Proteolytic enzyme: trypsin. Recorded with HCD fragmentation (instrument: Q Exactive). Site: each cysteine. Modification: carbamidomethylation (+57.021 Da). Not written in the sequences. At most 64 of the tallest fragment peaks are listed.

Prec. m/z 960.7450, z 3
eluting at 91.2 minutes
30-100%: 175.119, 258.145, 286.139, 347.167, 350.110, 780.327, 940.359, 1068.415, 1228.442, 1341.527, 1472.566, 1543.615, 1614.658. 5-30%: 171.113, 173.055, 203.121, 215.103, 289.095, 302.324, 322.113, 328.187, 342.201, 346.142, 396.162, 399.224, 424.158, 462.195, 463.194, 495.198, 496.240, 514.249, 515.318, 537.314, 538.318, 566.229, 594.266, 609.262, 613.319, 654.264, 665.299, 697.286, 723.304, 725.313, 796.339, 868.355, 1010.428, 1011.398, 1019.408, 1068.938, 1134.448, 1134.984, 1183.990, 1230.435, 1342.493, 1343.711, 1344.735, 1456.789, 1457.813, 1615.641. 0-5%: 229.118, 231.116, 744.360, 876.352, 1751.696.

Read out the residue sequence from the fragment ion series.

Precursor at m/z 960.7450 and 3+, hence neutral mass 2879.213 Da.

y series from the C-terminal end, starting value H2O + H+ (19.018):
y1 175.119: +156.101 = R
y3 347.167: +172.048 = a gap that could be D + G
y4 462.195: +115.028 = D
y5 609.262: +147.067 = F
y6 723.304: +114.042 = N
y7 780.327: +57.023 = G
y8 940.359: +160.032 = C(+57.02)
y9 1011.398: +71.039 = A
y10 1068.415: +57.017 = G
y11 1228.442: +160.027 = C(+57.02)
y12 1341.527: +113.085 = L/I
y13 1472.566: +131.039 = M
y14 1543.615: +71.049 = A
y15 1614.658: +71.043 = A
From the final y ion to the full peptide (MH+): 1265.56 = a gap (residues unknown)

Reading from the N-terminal end, the b series starts at a proton (1.007):
b2 173.055: +172.048 = a gap that could be D + G
b3 286.139: +113.084 = L/I
b4 399.224: +113.085 = L/I
b5 514.249: +115.025 = D
b6 613.319: +99.070 = V
b7 744.360: +131.041 = M

Across the two ladders, b 744.360 to the complement of y 1614.658: 522.21 = a gap (residues unknown)

The steps fix [gap 172.048]LLDVM[gap 522.21]AAMLCGACGNFD[gap 172.048]R, where a mass stands for residues that they leave open. Read L as L or I.

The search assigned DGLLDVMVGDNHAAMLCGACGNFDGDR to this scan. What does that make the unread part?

DG weighs 172.048, for the gap of 172.048.
VGDNH weighs 522.219, for the gap of 522.21.
GD weighs 172.048, for the gap of 172.048.
Peptide mass: 2879.210 Da (calculated).

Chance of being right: 99%
What each peak is:
  171.113 int. GL
  173.055 b2
  175.119 y1
  203.121 int. VM-CO
  215.103 int. DV
  229.118 int. LD
  231.116 int. VM
  258.145 a3
  286.139 b3
  289.095 int. CGA
  328.187 int. LDV
  342.201 int. LLD
  346.142 int. DVM
  347.167 y3
  399.224 b4
  424.158 int. GDNH
  462.195 y4
  496.240 b5-H2O
  514.249 b5
  609.262 y5
  613.319 b6
  723.304 y6
  744.360 b7
  780.327 y7
  876.352 y16++
  940.359 y8
  1011.398 y9
  1019.408 y19++
  1068.415 y10
  1068.938 y20++
  1134.448 y21++
  1183.990 y22++
  1228.442 y11
  1341.527 y12
  1472.566 y13
  1543.615 y14
  1614.658 y15
  1751.696 y16